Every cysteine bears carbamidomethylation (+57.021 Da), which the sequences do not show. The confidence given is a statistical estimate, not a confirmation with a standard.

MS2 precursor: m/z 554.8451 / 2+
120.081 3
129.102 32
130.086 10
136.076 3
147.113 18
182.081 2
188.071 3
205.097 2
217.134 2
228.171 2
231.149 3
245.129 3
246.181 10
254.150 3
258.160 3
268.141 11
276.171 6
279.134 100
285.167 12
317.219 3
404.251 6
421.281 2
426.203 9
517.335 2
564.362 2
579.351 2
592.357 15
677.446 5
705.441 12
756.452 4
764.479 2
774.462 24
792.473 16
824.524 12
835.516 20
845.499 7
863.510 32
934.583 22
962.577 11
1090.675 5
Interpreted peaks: y1 = 147.113; y2 = 246.181; y3 = 317.219; y4 = 404.251; y5 = 517.335; y8 = 824.524; b2 = 285.167; b5 = 592.357; b6 = 705.441; b7 = 792.473; b8 = 863.510; b9 = 962.577; y1-H2O = 129.102; y1-NH3 = 130.086; y2-H2O = 228.171; b2-NH3 = 268.141; b7-H2O = 774.462; b8-H2O = 845.499; a5 = 564.362; a6 = 677.446; a7 = 764.479; a8 = 835.516; a9 = 934.583; int. PPLI = 421.281; int. PPLISA = 579.351
Sequence: QRPPLISAVK (firm)
Mods: none; Monoisotopic mass: 1107.6764 Da; Mass error: -0.7 ppm; Explained intensity: 66%; Bonds covered: 6 of 9; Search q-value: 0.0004; Protein: Putative H/ACA ribonucleoprotein complex subunit 4 (dkc-1, O17919); Residues: 170-179; Observed mass: 1107.676 Da; Peptide ends: one end was not made by the enzyme; Residues the ladder does not order: Q1-R2, P3-L5

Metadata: The material is from Caenorhabditis elegans. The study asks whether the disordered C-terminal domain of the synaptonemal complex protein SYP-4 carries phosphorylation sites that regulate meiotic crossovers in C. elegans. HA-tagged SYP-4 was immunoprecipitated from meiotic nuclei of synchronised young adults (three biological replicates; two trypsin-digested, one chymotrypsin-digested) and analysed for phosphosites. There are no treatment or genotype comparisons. Recorded for this sample: strain: syp-4::ha(ie29); gfp::cosa-1(meIs8); genotype: HA-tagged SYP-4, GFP-tagged COSA-1; material: meiotic nuclei from germline; time: young adult (48 hours after L1); medium: peptone-enriched nematode growth medium with E. coli OP50; treatment: bait: anti-HA antibody (SYP-4::HA); extract: anti-HA immunoprecipitation, in-gel digestion. Digestion of the proteins employed chymotrypsin.